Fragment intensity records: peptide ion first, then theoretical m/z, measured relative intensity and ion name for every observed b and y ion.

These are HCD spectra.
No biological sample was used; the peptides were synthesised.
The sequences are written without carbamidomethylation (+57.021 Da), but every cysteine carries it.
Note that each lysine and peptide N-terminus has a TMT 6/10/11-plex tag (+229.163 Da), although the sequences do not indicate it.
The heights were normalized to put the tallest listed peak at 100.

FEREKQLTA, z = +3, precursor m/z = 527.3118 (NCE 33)
537.827 [100] = y7²⁺
191.103 [86] = y2
506.281 [55] = b2
331.695 [45] = b3²⁺
574.845 [32] = b5²⁺
602.348 [27] = y8²⁺
638.874 [27] = b6²⁺
377.239 [23] = b1
396.216 [23] = b4²⁺
695.416 [23] = b7²⁺
789.503 [18] = y5
918.546 [18] = y6

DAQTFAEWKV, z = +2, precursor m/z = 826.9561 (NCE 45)
345.197 [100] = b1
544.293 [54] = b3
416.234 [46] = b2
645.341 [36] = b4
792.409 [29] = b5
475.344 [28] = y2
863.446 [22] = b6
661.423 [19] = y3
992.489 [19] = b7
861.503 [7] = y5
790.466 [6] = y4
1109.619 [3] = y7

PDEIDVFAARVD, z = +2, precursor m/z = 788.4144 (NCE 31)
672.361 [100] = b10²⁺
777.425 [78] = y7
799.404 [77] = b5
721.896 [63] = b11²⁺
442.250 [55] = b2
1134.579 [26] = y10
898.472 [22] = b6
571.292 [15] = b3
1005.536 [11] = y9
1045.540 [11] = b7
1116.578 [10] = b8
892.452 [9] = y8
684.377 [8] = b4
678.357 [7] = y6
233.113 [5] = y2
1187.615 [5] = b9
460.251 [4] = y4
531.289 [4] = y5
389.214 [3] = y3
1249.606 [3] = y11

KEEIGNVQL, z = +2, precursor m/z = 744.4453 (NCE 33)
565.335 [100] = b6²⁺
614.869 [79] = b7²⁺
678.898 [78] = b8²⁺
260.160 [16] = y2
479.802 [13] = b4²⁺
508.313 [10] = b5²⁺
1129.662 [8] = b6
1228.730 [6] = b7
359.229 [4] = y3
587.428 [3] = b1
845.513 [3] = b3
958.597 [3] = b4
716.471 [2] = b2
1015.619 [2] = b5
132.102 [1] = y1

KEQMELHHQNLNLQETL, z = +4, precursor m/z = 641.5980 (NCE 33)
654.352 [100] = b12³⁺
692.047 [40] = b13³⁺
578.643 [31] = b10³⁺
616.338 [29] = b11³⁺
233.150 [21] = y2
677.881 [21] = b7²⁺
734.733 [16] = b14³⁺
540.629 [13] = b9³⁺
132.102 [12] = y1
609.352 [12] = b6²⁺
552.810 [9] = b5²⁺
746.411 [8] = b8²⁺
981.025 [6] = b12²⁺
810.440 [5] = b9²⁺
777.747 [4] = b15³⁺
497.943 [3] = b8³⁺
867.461 [3] = b10²⁺
1037.567 [3] = b13²⁺
294.218 [2] = b1²⁺
358.739 [2] = b2²⁺
924.004 [2] = b11²⁺
422.768 [1] = b3²⁺
488.289 [1] = b4²⁺
587.428 [1] = b1
1217.696 [1] = b6

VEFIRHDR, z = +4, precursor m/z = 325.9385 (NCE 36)
329.239 [100] = b1
175.119 [55] = y1
458.281 [51] = b2
290.146 [46] = y2
292.157 [45] = y4²⁺
348.699 [41] = y5²⁺
427.205 [34] = y3
214.106 [21] = y3²⁺
422.233 [19] = y6²⁺
486.754 [8] = y7²⁺

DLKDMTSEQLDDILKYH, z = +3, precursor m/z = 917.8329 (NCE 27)
465.787 [100] = b4²⁺
925.466 [100] = b12²⁺
867.953 [79] = b11²⁺
753.897 [75] = b9²⁺
810.439 [62] = b10²⁺
1298.711 [50] = b16²⁺
156.077 [46] = y1
689.868 [46] = b8²⁺
789.482 [42] = y4
982.008 [42] = b13²⁺
676.398 [37] = y3
319.140 [33] = y2
902.566 [29] = y5
1017.593 [25] = y6
451.787 [21] = y5²⁺
509.300 [21] = y6²⁺
581.831 [21] = b6²⁺
1038.550 [21] = b14²⁺
1132.620 [21] = y7
1217.179 [21] = b15²⁺
345.197 [17] = b1
395.245 [12] = y4²⁺
531.307 [12] = b5²⁺
625.347 [12] = b7²⁺
930.566 [12] = b4
338.703 [8] = y3²⁺
566.814 [8] = y7²⁺
623.356 [8] = y8²⁺
687.385 [8] = y9²⁺
1204.151 [8] = y16²⁺
1245.704 [8] = y8
751.906 [4] = y10²⁺
795.422 [4] = y11²⁺
1373.763 [4] = y9

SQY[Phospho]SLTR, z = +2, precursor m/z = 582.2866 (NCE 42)
175.119 [100] = y1
775.323 [38] = b4
445.261 [35] = b2
276.167 [23] = y2
317.202 [20] = b1
688.290 [20] = b3
888.407 [18] = b5
476.283 [11] = y4
389.251 [8] = y3
719.312 [6] = y5
847.371 [4] = y6